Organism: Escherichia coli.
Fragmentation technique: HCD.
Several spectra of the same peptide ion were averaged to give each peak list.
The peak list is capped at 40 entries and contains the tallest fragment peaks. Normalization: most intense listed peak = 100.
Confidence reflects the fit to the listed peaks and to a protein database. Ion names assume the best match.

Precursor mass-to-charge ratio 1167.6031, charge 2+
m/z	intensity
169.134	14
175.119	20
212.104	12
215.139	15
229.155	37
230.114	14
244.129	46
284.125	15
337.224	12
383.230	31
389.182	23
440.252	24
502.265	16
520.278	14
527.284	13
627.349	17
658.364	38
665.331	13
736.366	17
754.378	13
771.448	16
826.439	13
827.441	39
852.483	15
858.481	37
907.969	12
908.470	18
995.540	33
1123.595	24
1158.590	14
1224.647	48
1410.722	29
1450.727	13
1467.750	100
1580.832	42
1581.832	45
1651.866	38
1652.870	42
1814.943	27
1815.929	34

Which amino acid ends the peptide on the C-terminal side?
Arginine, symbol R.

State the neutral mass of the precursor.
2333.192 Da; that is (m/z − 1.00728) times 2.

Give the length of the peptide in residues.
21 residues in total.

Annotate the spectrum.
* 175.119 = y1+
* 658.364 = y6+
* 771.448 = y7+
* 858.481 = y8+
* 995.540 = y9+
* 1123.595 = y10+
* 1224.647 = y11+
* 1410.722 = y12+
* 1467.750 = y13+
* 1580.832 = y14+
* 1651.866 = y15+
* 826.439 = y15++
* 1814.943 = y16+
* 907.969 = y16++
* 520.278 = b5+
* 754.378 = b7+
* 1450.727 = y13-NH3+
* 389.182 = b4-H2O+
* 502.265 = b5-H2O+
* 665.331 = b6-H2O+
* 736.366 = b7-H2O+
* 1158.590 = p-H2O++
* 212.104 = int. TQ-H2O
* 230.114 = int. TQ
* 908.470 = y16++ isotope
* 1581.832 = y14+ isotope
* 1652.870 = y15+ isotope
* 1815.929 = y16+ isotope

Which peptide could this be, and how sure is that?
TASFLYALGWTQHSIGAQNIR (almost certain, 99%)

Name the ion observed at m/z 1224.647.
The ion at m/z 1224.647 is y11+, corresponding to the last 11 residues (TQHSIGAQNIR), charge 1+.

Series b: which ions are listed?
b5 and b7.

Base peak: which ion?
m/z 1467.750: y13+, the last 13 residues (GWTQHSIGAQNIR), charge 1+.

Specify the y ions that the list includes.
y1, y6, y7, y8, y9, y10, y11, y12, y13, y14, y15 and y16.